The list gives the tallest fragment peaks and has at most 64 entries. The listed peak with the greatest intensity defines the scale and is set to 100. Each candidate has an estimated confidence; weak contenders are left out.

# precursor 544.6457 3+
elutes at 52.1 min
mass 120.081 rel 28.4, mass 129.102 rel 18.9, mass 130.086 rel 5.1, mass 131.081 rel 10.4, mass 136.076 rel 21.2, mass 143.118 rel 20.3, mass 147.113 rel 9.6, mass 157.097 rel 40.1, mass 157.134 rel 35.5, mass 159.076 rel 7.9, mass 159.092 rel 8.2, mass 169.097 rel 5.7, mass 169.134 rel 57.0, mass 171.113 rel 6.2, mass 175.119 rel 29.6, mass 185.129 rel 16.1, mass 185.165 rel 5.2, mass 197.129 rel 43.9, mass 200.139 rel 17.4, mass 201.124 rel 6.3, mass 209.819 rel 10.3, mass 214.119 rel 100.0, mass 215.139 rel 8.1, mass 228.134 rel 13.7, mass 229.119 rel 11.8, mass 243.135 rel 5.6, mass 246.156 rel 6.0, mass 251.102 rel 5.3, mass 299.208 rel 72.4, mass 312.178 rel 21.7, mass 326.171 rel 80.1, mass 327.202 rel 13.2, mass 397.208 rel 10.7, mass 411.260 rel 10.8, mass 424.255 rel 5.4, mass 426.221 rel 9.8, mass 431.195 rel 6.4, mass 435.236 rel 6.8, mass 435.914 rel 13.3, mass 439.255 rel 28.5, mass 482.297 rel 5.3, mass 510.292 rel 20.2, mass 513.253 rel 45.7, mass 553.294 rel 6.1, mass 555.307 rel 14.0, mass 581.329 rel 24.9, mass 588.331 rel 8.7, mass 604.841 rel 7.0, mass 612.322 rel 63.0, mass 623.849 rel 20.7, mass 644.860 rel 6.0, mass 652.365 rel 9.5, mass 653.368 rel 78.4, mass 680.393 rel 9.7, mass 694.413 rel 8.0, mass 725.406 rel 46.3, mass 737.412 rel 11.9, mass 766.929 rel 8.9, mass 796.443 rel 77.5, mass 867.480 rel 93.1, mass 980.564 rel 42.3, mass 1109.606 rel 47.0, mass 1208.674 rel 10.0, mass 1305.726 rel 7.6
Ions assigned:
m/z 129.10: a2
m/z 143.12: int(GL-CO)
m/z 157.10: b2
m/z 157.13: int(IA-CO)
m/z 169.13: int(PV-CO)
m/z 171.11: int(GL)
m/z 175.12: y1
m/z 185.13: int(IA)
m/z 197.13: int(PV)
m/z 201.12: int(VE-CO)
m/z 214.12: b3
m/z 215.14: int(EI-CO)
m/z 228.13: int(GGL)
m/z 229.12: int(VE)
m/z 243.14: int(EI)
m/z 299.21: a4
m/z 312.18: y2
m/z 326.17: int(PVE)
m/z 327.20: b4
m/z 424.26: b5
m/z 426.22: y3
m/z 439.26: int(LPVE)
m/z 510.29: int(PVEIA)
m/z 513.25: y4
m/z 555.31: y10^2
m/z 581.33: int(PVEIAA)
m/z 604.84: y11^2
m/z 612.32: y5
m/z 644.86: y12-NH3^2
m/z 652.37: b7
m/z 653.37: y12^2
m/z 725.41: y6
m/z 766.93: y15^2
m/z 796.44: y7
m/z 867.48: y8
m/z 980.56: y9
m/z 1109.61: y10
m/z 1208.67: y11
m/z 1305.73: y12
Peptide: VGGLPVEIAAIVSNHR, probability 99%
Modified residues: none | Theoretical neutral mass: 1630.9155 Da | Precursor error: -0.1 ppm | Intensity explained: 83% | Source protein: Formyltetrahydrofolate deformylase (purU, Q0K8S8) | Protein positions: 111-126 | Measured neutral mass: 1630.915 Da | Residues the ladder does not order: none

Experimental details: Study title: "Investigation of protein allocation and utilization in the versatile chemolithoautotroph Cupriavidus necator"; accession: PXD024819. Sample from Cupriavidus necator H16. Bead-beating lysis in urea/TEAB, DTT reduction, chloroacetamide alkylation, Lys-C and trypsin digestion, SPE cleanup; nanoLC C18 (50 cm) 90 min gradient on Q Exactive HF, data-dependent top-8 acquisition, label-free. Experimental condition: strain: H16 (DSM 428); genome: GCA_000009285.2; material: whole cells; setting: chemostat steady state; medium: minimal medium, ammonium limitation (fructose carbon source); dilution rate: 0.25 per hour. The peptides come from proteins digested with trypsin. Setup: Q Exactive HF, HCD.